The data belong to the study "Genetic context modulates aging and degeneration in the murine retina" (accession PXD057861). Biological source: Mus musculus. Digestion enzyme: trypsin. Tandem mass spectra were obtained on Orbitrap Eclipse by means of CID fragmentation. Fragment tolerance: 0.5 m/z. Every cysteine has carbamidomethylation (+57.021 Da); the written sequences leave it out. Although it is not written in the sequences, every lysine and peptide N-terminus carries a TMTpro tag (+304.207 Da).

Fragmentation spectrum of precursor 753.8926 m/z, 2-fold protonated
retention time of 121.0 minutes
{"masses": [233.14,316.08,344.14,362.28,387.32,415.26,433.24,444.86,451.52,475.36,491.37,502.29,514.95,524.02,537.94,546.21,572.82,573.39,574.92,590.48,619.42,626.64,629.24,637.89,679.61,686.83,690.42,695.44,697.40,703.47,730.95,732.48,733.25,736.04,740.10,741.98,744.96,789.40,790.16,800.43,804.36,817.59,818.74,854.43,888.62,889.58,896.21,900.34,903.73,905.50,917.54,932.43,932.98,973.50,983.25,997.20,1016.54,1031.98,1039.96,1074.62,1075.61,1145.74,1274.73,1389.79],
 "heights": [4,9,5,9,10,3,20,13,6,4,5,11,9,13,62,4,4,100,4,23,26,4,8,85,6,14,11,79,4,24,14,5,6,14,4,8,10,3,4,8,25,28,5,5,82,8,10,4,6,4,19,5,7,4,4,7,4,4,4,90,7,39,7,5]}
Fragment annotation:
ion	m/z
y2 +DV	233.14
y3 +E	362.28
y4 +A	433.24
y5 +W	619.42
y6 +A	690.42
y7 +N	804.36
y8 +L	917.54
y9 +V	1016.54
b2 +DA	491.37
b3 +V	590.48
b4 +L	703.47
b5 +N	817.59
b6 +A	888.62
b7 +W	1074.62
b8 +A	1145.74
b9 +E	1274.73
b10 +D	1389.79
y4-H2O	415.26
p-H2O²⁺	744.96
b5 isotope	818.74
b6 isotope	889.58
b7 isotope	1075.61
Best candidate: DAVLNAWAEDV [confident]
Formula: C61[13C]7H104N14[15N]2O22
Precursor error: +1.3 ppm
Intensity explained: 44%
Protein match: Pyruvate kinase PKM (Pkm, P52480)
Protein positions: 476-486
Protein's organism: Mus musculus
Precursor neutral mass: 1505.771 Da
Termini: one end was not made by the enzyme
Residues whose order the peaks leave open: D1-A2